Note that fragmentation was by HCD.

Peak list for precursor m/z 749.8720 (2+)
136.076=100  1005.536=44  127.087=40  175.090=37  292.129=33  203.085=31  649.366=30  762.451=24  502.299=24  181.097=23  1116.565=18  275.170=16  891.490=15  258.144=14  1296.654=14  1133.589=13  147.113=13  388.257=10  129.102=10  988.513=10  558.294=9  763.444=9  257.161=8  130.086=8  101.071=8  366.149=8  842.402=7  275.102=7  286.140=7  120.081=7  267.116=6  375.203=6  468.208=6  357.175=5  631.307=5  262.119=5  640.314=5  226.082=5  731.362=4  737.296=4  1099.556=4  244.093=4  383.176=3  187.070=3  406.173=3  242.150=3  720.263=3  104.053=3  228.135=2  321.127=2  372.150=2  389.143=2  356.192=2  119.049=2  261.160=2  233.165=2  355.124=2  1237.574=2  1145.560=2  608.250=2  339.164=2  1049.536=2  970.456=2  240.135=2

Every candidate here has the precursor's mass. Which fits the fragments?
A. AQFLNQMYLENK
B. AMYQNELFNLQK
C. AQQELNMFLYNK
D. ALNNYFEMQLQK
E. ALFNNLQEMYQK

B = AMYQNELFNLQK. Looking at matched b and y ions, we get 2 for A, 14 for B, 2 for C, 3 for D and 2 for E.

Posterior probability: 99%
Fragment assignments:
ion	m/z
immonium Q	101.071
immonium M	104.053
immonium F	120.081
y1-H2O	129.102
y1-NH3	130.086
immonium Y	136.076
y1	147.113
a2	175.090
b2	203.085
int(NE-H2O)	226.082
int(NL)	228.135
int(LF-CO)	233.165
int(LQ)	242.150
int(NE)	244.093
y2-H2O	257.161
y2-NH3	258.144
int(LF)	261.160
int(FN)	262.119
y2	275.170
int(YQ)	292.129
int(NEL-H2O)	339.164
int(NLQ)	356.192
int(NEL)	357.175
b3	366.149
int(QNE)	372.150
int(LFN)	375.203
y3	388.257
int(YQN)	406.173
y4	502.299
y9-H2O^2	558.294
b5	608.250
y10-NH3^2	640.314
y5	649.366
b6-NH3	720.263
b6	737.296
y6	762.451
y7	891.490
y8-NH3	988.513
y8	1005.536
y9-NH3	1116.565
y9	1133.589
y10	1296.654